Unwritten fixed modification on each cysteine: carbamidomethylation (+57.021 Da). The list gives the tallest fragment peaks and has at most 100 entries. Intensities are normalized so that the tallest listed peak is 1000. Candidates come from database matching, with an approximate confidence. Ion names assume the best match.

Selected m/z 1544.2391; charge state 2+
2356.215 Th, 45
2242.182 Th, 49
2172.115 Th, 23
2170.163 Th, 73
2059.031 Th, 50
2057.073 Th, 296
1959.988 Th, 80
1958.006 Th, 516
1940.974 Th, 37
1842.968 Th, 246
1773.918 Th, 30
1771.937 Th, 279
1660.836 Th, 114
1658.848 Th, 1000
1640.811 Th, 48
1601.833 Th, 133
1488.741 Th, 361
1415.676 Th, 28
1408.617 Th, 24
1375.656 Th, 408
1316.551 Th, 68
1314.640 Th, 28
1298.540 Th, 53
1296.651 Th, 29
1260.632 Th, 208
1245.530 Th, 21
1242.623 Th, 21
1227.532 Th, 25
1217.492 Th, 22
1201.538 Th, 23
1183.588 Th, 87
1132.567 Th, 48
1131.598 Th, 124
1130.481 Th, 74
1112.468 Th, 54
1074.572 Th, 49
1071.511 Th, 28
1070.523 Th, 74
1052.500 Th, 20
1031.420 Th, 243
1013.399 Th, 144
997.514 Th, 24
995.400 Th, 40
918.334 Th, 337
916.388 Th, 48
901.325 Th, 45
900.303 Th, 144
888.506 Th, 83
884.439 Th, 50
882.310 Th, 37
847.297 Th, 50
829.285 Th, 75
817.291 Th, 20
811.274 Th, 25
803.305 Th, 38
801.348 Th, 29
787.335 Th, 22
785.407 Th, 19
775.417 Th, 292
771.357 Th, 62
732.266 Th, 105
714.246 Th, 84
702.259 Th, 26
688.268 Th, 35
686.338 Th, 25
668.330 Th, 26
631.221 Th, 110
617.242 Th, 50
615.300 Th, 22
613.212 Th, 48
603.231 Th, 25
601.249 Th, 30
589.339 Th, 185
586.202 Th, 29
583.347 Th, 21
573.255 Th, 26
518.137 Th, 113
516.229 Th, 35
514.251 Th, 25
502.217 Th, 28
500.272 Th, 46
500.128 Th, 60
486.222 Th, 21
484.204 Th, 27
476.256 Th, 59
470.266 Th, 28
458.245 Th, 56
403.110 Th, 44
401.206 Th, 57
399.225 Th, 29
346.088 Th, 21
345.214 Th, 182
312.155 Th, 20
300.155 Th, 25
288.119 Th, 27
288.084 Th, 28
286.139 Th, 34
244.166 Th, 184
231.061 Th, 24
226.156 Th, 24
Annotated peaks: {"244.166": "y2", "345.214": "y3", "476.256": "y4", "589.339": "y5", "775.417": "y6", "888.506": "y7", "1074.572": "y9", "1131.598": "y10", "1260.632": "y11", "1375.656": "y12", "1488.741": "y13", "1601.833": "y14", "1658.848": "y15", "1771.937": "y16", "1842.968": "y17", "1958.006": "y18", "2057.073": "y19", "2170.163": "y20", "2356.215": "y22", "231.061": "b2", "346.088": "b3", "403.110": "b4", "518.137": "b5", "631.221": "b6", "732.266": "b7", "847.297": "b8", "918.334": "b9", "1031.420": "b10", "1130.481": "b11", "1245.530": "b12", "1316.551": "b13", "226.156": "y2-H2O", "458.245": "y4-H2O", "1242.623": "y11-H2O", "1940.974": "y18-NH3", "500.128": "b5-H2O", "613.212": "b6-H2O", "829.285": "b8-H2O", "1013.399": "b10-H2O", "1112.468": "b11-H2O", "1298.540": "b13-H2O", "603.231": "a6", "286.139": "int(GDL)", "288.084": "int(DDG)", "288.119": "int(TDA)", "300.155": "int(DAL)", "399.225": "int(DALV)", "401.206": "int(LTDA)"}
Best match: DDDGDLTDALVDAIGLIDEGGEIWLMTPK
Conf.: 0.99
Other possibilities: none in contention
Explained intensity: 77%
Bonds covered: 25 of 28
From protein: DUF3052 domain-containing protein (SRIMR7_28270, A0ABY3Z6W5)
Measured neutral mass: 3086.464 Da

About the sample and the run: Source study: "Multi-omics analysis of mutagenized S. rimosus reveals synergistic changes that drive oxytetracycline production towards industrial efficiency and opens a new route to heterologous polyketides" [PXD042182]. Sample source (organism): Streptomyces rimosus subsp. rimosus. Sample details: material: cells. Protease for the digest: trypsin. Source instrument: Q Exactive HF. The peak lists were processed by MaxQuant, which moves fragments of known charge to their 1+ m/z.